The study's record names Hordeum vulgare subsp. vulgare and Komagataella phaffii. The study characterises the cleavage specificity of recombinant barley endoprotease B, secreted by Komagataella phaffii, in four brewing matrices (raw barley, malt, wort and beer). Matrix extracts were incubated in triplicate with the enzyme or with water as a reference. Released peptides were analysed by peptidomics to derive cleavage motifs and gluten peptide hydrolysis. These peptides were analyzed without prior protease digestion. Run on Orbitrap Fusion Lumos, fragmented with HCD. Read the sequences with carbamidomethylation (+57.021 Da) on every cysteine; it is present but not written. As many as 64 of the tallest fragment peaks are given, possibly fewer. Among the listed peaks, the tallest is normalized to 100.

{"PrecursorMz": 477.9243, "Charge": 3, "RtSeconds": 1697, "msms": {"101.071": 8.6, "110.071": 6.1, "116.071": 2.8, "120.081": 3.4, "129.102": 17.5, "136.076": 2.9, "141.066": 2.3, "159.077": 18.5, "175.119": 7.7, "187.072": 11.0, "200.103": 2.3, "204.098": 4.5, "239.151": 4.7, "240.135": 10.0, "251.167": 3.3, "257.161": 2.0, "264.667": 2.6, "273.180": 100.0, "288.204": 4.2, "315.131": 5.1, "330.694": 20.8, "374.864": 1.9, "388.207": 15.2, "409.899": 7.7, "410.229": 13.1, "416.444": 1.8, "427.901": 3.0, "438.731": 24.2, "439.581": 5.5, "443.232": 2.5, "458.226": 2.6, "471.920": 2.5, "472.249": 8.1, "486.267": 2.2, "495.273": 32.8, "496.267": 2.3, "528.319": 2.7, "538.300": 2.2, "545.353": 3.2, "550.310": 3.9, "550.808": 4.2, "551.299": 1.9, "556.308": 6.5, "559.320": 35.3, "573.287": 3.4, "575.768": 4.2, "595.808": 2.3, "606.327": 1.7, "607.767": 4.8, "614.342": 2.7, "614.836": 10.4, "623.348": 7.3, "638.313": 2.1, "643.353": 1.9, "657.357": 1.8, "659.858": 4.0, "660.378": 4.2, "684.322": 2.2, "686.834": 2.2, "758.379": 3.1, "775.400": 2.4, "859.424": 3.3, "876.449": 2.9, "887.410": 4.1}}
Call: DAQKITDDTRIR (almost certain)
Monoisotopic mass: 1430.7478 Da; Mass error: +2.3 ppm; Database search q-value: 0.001; Measured neutral mass: 1430.751 Da; Residues the ladder does not order: T9-R10
Marked peaks: imm. Q at 101.071, a2 at 159.077, y1 at 175.119, b2 at 187.072, internal AQ at 200.103, internal QK at 257.161, y4-NH3²⁺ at 264.667, y4²⁺ at 273.180, y2 at 288.204, b3 at 315.131, y5²⁺ at 330.694, y6²⁺ at 388.207, y7²⁺ at 438.731, y11³⁺ at 439.581, precursor-H2O³⁺ at 471.920, precursor-NH3³⁺ at 472.249, y8-H2O²⁺ at 486.267, y8²⁺ at 495.273, b5-H2O at 538.300, y4 at 545.353, y9-H2O²⁺ at 550.310, y9-NH3²⁺ at 550.808, b5 at 556.308, y9²⁺ at 559.320, y10-H2O²⁺ at 614.342, y10-NH3²⁺ at 614.836, y10²⁺ at 623.348, y5-NH3 at 643.353, b6 at 657.357, y5 at 660.378, y6-NH3 at 758.379, y6 at 775.400, y7-NH3 at 859.424, y7 at 876.449, b8 at 887.410